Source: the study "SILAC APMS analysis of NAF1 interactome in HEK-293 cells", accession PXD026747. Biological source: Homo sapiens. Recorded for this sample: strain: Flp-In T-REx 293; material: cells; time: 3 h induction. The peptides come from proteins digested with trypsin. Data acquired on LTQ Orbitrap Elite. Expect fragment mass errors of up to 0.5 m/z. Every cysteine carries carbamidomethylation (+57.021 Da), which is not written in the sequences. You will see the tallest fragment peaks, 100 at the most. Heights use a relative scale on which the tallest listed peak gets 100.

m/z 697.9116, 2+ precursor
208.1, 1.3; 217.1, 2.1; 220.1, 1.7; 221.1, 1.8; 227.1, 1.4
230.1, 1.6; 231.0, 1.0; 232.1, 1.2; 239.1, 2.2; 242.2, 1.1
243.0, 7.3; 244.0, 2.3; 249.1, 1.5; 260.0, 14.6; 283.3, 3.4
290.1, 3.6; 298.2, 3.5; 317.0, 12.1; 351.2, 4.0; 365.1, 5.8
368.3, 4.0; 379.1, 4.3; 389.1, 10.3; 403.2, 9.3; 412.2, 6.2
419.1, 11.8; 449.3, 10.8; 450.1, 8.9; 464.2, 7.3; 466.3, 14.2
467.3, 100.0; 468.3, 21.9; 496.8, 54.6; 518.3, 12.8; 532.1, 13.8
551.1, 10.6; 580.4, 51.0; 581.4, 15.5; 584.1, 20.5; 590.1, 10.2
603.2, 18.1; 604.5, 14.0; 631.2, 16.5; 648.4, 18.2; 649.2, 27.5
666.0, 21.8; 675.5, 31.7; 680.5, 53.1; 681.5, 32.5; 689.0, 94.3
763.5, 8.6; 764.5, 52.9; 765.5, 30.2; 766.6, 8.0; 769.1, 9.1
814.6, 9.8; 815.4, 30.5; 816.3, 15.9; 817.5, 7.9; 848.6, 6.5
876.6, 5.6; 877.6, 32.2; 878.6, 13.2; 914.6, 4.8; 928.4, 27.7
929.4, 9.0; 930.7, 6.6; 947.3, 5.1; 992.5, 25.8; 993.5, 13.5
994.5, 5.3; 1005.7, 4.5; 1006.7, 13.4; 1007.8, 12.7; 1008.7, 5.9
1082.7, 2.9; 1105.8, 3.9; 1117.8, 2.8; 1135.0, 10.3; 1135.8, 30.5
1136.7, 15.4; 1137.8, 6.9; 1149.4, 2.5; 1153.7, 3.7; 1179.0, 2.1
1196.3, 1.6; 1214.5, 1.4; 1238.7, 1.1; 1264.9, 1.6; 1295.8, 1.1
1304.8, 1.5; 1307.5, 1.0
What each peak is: a2 232.1 | b2 260.0 | y2 283.3 | b3 389.1 | y4-H2O 449.3 | y4 467.3 | y4 M+1 468.3 | b4 518.3 | y5 580.4 | y5 M+1 581.4 | a5 603.2 | b5 631.2 | y11++ 648.4 | prec-H2O++ 689.0 | y7 764.5 | y7 M+1 765.5 | b7 815.4 | b7 M+1 816.3 | y8 877.6 | y8 M+1 878.6 | b8 928.4 | b8 M+1 929.4 | y9 1006.7 | y10-H2O 1117.8 | y10 1135.8 | y10 M+1 1136.7
Best hit: VCEEIAIIPSK[+4.0251]K[+4.0251] (99%)
Modified residues: a SILAC label on K11 and a SILAC label on K12
Elemental formula: C61H99[2H]8N15O19S
Mass error: -0.3 ppm
Explained intensity: 53%
Source protein: Small ribosomal subunit protein eS17 (RPS17, P08708)
Location: 34-45
Taxon: Homo sapiens
Observed mass: 1393.809 Da